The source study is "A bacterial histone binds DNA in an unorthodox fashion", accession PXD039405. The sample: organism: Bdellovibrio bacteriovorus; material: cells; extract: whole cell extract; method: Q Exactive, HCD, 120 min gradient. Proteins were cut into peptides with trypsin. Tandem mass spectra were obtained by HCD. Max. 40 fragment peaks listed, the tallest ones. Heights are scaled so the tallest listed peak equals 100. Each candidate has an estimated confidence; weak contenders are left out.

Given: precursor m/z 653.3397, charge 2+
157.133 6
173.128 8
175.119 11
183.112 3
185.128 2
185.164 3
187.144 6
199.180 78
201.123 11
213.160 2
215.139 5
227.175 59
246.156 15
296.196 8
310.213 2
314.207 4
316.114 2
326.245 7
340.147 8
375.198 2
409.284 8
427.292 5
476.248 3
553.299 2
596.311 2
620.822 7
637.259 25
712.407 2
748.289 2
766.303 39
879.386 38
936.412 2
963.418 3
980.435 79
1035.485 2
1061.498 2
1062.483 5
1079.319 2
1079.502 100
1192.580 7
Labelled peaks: none
Ranking: no peptide assigned
Precursor neutral mass: 1304.665 Da